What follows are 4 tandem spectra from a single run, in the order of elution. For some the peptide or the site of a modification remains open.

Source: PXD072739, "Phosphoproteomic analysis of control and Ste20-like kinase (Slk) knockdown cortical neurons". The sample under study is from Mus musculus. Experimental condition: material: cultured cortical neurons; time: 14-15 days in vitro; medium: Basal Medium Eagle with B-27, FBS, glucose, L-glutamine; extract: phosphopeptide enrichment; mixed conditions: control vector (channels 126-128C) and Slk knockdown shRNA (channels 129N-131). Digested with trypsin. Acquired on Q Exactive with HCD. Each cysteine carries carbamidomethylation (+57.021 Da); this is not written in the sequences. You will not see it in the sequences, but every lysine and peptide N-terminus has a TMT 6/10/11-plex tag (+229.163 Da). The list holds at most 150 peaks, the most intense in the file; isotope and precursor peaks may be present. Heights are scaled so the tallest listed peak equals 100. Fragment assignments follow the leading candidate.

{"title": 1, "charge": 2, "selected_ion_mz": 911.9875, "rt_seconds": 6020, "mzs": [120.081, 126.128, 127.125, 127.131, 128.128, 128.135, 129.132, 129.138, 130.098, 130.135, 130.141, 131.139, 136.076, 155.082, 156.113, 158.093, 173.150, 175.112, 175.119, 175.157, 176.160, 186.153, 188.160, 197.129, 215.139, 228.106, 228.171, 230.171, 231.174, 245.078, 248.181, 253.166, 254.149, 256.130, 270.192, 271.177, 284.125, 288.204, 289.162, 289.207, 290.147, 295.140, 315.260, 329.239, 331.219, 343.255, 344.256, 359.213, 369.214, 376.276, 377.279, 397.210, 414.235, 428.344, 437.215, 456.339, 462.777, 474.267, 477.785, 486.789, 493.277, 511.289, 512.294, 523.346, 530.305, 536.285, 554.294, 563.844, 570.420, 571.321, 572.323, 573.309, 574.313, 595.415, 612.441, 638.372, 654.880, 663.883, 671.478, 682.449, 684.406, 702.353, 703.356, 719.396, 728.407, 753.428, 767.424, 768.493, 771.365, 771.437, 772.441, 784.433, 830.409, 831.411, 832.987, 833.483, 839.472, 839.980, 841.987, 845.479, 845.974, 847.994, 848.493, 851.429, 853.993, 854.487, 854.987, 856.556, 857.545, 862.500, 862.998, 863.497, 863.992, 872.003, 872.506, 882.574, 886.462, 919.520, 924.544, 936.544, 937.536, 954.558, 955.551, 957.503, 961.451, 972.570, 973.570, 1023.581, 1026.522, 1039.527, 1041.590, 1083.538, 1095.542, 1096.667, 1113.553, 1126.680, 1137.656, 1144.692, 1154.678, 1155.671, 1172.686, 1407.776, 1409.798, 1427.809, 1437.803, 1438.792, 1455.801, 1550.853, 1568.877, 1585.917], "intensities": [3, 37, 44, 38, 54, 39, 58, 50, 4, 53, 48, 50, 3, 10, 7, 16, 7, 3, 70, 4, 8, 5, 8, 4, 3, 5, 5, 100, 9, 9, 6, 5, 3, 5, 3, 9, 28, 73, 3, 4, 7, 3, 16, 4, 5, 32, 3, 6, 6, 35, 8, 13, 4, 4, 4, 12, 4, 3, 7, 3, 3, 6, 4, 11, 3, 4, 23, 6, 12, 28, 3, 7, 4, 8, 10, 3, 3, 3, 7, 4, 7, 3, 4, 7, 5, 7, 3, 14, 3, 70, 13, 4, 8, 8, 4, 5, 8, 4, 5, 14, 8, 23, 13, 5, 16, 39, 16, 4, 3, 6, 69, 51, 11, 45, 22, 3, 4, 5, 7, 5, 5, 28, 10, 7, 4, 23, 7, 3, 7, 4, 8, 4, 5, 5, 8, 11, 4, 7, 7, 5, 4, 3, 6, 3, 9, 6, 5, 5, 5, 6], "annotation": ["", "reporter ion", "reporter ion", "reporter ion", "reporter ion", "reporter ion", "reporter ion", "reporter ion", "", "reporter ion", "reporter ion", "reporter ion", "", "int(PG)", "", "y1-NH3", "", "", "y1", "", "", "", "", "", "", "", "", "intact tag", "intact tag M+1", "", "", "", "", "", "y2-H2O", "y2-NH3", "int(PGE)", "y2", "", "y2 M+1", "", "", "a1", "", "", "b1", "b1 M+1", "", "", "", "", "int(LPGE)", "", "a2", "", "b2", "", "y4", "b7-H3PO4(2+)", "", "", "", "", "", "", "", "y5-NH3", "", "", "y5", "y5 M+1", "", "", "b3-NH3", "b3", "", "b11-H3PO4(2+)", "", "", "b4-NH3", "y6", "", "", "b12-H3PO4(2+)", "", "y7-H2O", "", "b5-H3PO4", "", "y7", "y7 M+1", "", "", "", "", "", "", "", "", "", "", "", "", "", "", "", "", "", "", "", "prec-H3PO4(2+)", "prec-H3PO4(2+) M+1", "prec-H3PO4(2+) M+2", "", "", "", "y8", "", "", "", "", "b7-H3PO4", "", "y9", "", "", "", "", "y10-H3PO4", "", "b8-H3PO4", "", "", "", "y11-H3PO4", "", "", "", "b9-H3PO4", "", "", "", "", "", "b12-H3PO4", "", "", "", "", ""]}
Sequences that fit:
* LLRSS[+79.9663]ADSLPGELR | 95%
Theoretical neutral mass: 1821.9553 Da; Explained intensity: 65%; Protein match: Nuclear receptor coactivator 5 (Ncoa5, B7ZC24); Protein positions: 374-387; Neutral mass: 1821.960 Da; Residues whose order the peaks leave open: S4-S5, G11-E12

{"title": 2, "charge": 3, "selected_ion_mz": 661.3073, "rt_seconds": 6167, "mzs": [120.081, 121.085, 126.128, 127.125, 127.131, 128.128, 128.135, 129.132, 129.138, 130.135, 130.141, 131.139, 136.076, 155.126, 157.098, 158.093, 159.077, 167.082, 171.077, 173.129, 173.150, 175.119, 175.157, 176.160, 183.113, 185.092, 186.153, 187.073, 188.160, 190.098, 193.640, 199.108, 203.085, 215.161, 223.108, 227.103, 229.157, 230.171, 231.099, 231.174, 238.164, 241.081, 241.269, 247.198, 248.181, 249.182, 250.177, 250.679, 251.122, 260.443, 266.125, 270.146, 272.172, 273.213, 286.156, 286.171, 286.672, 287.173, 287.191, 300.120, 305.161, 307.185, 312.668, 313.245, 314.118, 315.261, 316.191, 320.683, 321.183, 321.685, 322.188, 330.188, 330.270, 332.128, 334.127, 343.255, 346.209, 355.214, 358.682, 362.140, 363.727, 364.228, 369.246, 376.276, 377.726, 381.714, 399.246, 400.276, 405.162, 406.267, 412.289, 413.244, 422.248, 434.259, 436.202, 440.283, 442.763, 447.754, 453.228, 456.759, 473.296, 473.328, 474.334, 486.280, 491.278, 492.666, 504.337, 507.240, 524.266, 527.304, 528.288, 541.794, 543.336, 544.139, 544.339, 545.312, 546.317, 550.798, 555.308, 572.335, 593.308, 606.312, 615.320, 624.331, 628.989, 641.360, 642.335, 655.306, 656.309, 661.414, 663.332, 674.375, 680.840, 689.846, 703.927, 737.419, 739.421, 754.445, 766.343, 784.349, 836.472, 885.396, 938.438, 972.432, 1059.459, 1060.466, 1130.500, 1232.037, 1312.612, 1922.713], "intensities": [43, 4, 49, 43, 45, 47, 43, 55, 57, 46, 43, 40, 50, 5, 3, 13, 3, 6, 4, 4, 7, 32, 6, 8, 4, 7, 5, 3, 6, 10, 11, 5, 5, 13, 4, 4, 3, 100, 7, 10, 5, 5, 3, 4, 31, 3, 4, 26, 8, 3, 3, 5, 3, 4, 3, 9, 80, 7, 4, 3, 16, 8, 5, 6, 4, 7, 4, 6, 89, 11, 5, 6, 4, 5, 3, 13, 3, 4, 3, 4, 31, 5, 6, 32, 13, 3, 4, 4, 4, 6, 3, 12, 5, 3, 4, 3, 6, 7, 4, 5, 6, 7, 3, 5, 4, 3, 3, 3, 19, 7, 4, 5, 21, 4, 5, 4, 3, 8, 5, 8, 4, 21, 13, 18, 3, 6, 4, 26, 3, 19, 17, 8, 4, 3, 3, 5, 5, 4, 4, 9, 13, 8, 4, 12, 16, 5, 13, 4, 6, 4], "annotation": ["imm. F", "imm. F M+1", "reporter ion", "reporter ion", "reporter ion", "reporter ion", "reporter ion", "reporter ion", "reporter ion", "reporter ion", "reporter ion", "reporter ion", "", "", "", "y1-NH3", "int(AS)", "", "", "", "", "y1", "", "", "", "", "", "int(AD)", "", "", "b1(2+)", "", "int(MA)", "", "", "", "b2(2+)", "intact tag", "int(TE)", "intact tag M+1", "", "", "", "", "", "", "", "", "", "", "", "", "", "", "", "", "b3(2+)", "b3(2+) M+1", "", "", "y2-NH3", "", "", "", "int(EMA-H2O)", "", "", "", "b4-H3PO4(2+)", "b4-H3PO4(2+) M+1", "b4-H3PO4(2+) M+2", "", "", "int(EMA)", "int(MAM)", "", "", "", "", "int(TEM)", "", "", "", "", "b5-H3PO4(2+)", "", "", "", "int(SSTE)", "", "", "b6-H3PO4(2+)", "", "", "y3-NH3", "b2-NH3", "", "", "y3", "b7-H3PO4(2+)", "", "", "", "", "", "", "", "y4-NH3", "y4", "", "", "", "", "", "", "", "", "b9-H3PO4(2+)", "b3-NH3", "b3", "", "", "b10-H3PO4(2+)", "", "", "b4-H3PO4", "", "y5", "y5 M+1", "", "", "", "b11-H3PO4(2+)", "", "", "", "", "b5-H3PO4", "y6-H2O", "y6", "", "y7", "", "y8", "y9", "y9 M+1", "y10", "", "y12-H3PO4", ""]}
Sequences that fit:
* RADS[+79.9663]LASSTEMAMFR | 99%
Theoretical neutral mass: 1980.9001 Da; Explained intensity: 63%; Protein match: Leucine-rich repeat-containing protein 7 (Lrrc7, Q80TE7); Protein positions: 1115-1129; Neutral mass: 1980.900 Da; Residues whose order the peaks leave open: S4-L5, M13-F14

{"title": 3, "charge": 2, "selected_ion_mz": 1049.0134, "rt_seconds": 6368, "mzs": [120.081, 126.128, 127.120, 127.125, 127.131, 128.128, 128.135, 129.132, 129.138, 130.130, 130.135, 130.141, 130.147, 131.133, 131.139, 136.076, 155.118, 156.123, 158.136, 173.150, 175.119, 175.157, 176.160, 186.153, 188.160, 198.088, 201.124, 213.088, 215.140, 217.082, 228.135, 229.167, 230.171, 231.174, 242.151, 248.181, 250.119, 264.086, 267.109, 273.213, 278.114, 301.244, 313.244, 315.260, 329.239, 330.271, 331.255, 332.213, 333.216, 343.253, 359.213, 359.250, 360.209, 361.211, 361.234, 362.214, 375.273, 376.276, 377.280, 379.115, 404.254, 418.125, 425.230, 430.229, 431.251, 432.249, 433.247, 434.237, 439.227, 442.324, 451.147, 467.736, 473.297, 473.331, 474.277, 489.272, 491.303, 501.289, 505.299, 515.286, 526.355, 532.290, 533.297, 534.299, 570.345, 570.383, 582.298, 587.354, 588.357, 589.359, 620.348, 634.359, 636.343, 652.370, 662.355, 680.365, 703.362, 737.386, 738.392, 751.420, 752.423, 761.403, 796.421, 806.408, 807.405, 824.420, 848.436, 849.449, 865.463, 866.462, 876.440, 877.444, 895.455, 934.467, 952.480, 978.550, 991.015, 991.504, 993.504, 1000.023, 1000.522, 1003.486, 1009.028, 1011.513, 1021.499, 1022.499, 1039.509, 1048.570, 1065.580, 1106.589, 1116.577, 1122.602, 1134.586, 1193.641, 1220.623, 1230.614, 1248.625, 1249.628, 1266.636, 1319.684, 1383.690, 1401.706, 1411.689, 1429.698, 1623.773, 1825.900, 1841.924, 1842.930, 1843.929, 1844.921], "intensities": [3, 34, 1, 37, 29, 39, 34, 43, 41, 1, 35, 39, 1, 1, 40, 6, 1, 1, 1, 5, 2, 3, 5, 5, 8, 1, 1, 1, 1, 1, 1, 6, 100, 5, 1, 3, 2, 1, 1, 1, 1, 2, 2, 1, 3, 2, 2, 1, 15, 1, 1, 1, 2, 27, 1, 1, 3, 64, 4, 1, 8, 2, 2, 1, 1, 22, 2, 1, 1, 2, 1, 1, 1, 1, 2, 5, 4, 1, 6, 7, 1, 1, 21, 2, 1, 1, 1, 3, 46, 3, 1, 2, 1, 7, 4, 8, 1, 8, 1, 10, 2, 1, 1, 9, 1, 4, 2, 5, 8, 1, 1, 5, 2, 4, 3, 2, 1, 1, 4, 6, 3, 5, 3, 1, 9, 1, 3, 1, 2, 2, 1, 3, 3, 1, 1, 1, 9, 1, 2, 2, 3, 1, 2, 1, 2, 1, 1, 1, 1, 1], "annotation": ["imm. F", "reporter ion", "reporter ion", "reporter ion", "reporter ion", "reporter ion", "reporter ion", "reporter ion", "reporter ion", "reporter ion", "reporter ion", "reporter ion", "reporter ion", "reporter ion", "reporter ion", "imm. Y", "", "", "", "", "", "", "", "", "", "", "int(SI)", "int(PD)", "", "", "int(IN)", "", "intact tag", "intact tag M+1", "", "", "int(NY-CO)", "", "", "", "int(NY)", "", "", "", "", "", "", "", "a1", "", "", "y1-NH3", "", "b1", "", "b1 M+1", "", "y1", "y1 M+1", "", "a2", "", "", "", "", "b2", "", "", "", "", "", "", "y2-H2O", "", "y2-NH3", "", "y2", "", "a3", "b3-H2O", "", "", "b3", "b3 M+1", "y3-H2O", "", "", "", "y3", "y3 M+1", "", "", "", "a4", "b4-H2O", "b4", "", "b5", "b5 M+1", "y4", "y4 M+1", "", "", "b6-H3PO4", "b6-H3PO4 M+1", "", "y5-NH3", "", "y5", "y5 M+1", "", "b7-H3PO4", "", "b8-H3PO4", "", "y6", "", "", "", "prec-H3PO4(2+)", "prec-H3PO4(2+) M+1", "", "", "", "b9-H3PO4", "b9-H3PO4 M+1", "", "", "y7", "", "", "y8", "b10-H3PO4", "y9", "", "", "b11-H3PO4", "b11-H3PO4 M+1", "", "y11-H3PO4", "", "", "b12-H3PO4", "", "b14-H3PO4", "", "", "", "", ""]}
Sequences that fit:
* MATFGS[+79.9663]AGSINYPDK | 98%
Theoretical neutral mass: 2096.0055 Da; Explained intensity: 85%; Protein match: SLIT-ROBO Rho GTPase-activating protein 3 (Srgap3, Q812A2); Protein positions: 914-928; Neutral mass: 2096.012 Da; Residues whose order the peaks leave open: none

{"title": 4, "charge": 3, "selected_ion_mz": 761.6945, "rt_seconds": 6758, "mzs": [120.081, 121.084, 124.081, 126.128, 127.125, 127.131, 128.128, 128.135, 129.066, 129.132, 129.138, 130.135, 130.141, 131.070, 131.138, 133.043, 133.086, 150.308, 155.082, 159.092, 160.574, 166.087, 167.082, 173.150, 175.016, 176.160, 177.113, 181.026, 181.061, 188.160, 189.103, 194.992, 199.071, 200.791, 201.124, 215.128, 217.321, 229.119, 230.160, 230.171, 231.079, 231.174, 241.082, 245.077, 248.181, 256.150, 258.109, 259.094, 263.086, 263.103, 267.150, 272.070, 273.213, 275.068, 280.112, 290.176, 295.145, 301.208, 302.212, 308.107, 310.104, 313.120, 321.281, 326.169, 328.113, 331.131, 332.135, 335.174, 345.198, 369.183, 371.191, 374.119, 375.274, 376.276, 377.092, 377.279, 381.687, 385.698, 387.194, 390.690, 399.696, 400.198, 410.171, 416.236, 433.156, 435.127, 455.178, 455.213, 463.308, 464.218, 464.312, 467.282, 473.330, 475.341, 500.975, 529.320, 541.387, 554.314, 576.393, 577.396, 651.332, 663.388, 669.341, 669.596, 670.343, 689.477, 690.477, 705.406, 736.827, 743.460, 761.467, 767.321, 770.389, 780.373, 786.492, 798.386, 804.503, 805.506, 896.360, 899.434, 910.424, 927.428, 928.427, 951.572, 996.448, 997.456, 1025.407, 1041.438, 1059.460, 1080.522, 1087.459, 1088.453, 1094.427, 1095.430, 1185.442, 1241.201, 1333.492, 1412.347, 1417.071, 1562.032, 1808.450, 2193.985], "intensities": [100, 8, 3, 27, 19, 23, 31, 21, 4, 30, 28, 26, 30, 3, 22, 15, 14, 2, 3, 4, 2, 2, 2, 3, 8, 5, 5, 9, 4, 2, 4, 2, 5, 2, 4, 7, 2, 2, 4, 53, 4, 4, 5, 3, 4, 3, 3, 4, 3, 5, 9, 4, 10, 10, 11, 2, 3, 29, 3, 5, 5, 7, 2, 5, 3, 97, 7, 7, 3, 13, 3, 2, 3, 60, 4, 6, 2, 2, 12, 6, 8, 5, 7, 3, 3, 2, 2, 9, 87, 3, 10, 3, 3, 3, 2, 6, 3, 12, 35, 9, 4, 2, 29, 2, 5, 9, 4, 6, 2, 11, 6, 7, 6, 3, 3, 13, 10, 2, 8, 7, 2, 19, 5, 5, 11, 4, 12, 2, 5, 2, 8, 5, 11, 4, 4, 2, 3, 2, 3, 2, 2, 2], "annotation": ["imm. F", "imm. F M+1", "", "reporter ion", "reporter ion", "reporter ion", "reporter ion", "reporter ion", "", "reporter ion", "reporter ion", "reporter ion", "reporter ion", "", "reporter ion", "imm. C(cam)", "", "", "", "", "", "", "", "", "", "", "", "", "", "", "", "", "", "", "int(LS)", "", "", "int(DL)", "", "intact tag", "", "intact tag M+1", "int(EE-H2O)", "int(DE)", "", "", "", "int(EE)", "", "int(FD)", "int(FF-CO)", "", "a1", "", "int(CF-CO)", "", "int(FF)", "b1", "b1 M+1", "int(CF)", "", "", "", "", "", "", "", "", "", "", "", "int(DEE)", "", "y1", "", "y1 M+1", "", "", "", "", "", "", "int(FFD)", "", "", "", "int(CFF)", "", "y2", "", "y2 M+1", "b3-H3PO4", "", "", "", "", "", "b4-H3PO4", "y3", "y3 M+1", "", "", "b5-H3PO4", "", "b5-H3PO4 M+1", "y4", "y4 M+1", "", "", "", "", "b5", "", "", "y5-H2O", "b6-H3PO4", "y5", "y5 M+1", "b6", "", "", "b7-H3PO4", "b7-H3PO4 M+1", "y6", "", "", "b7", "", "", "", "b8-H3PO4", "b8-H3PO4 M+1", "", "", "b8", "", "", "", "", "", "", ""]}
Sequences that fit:
* APS[+79.9663]SDEECFFDLLSK | 60%
* APSS[+79.9663]DEECFFDLLSK | 40%
Protein match: G-protein-signaling modulator 1 (Gpsm1, Q6IR34); Protein positions: 488-502; Neutral mass: 2282.062 Da